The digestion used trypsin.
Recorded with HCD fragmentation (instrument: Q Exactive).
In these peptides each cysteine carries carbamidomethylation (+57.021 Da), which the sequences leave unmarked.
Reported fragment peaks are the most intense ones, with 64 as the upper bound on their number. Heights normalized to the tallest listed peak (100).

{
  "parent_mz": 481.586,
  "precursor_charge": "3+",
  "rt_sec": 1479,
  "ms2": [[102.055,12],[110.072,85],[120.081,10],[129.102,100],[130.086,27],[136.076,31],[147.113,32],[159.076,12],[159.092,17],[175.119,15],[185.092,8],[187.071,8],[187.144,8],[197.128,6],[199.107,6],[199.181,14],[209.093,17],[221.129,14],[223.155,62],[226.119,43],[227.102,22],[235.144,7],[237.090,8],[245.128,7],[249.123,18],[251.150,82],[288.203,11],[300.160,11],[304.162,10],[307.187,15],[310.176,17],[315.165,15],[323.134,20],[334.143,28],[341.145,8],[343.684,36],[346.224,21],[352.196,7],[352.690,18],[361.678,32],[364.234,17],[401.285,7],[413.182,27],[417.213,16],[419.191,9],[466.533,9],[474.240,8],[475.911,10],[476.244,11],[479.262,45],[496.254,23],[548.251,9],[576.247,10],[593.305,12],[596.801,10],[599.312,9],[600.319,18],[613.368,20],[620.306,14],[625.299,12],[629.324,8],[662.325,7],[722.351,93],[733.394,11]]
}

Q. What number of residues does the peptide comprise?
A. The peptide has 11 residues.

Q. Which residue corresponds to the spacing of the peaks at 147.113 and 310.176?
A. The distance between the peaks is 163.063, which fits the residue mass of tyrosine (Y), 163.063.

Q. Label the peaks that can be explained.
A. 129.10 y1-H2O, 722.35 y5, 110.07 Imm-H, 251.15 b2, 223.16 a2, 479.26 b4, 361.68 y5++, 147.11 y1, 136.08 Imm-Y, 130.09 y1-NH3, 413.18 internal PEW, 496.25 y3, 227.10 internal PE, 346.22 b3-H2O, 352.69 b6-NH3++, 209.09 internal PE-H2O, 310.18 y2, 364.23 b3, 159.09 Imm-W, 417.21 y6-NH3++, 625.30 y4, 102.06 Imm-E, 593.31 b5, 476.24 precursor-NH3+++ iso1, 475.91 precursor-NH3+++, 576.25 internal PEWY, 596.80 y9++, 352.20 b6-H2O++, 199.11 internal PE-CO

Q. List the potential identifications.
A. HLIDNKPEWYK (near certain)

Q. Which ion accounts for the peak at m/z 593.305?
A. The peak at m/z 593.305 comes from b5, that is, the first 5 residues (HLIDN), charge 1+.

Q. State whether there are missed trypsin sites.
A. There are none.

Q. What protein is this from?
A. Uncharacterized protein (PSYICH_LOCUS5071, A0A9P0CP93), residues 90 to 100.

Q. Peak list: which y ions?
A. y1, y2, y3, y4, y5 and y9.